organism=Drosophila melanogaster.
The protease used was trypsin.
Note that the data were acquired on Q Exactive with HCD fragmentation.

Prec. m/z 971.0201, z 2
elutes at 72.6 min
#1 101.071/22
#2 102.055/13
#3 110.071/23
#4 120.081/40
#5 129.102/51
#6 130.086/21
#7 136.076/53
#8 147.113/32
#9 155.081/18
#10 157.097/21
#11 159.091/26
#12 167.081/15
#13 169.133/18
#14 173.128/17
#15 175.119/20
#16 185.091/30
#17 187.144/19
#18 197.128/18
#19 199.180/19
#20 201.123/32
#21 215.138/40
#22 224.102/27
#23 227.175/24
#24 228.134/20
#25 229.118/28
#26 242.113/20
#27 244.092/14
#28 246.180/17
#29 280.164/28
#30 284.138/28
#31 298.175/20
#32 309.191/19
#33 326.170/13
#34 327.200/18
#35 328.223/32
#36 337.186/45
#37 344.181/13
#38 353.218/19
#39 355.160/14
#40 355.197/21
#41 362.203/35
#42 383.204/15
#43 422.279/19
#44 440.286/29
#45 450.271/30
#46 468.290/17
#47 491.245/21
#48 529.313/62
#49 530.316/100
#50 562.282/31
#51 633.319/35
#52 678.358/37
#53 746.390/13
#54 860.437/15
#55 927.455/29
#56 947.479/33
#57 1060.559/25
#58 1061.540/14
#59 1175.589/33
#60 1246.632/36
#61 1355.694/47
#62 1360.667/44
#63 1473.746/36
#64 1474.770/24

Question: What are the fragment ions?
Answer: y1 = 147.113, y3 = 362.203, y4 = 491.245, y5 = 562.282, y6 = 633.319, y9 = 947.479, y10 = 1060.559, y11 = 1175.589, y12 = 1246.632, y13 = 1360.667, y14 = 1473.746, b4 = 355.197, y1-H2O = 129.102, y1-NH3 = 130.086, b4-H2O = 337.186, b5-H2O = 450.271, a4 = 327.200, int(GPS-H2O) = 224.102, int(GPS) = 242.113, int(PSI-H2O) = 280.164, int(PSI) = 298.175, immonium Q = 101.071, immonium E = 102.055

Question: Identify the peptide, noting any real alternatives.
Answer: IGPSILNADLSNLAAESQK
Certainty: 0.99

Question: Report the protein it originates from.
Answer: Ribulose-phosphate 3-epimerase (Rpe, Q95RV5), residues 7 to 25.

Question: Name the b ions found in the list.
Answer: b4.

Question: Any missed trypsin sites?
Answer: Zero missed sites.

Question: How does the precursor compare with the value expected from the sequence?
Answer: Against the calculated m/z of 971.0180, the error is +2.2 ppm.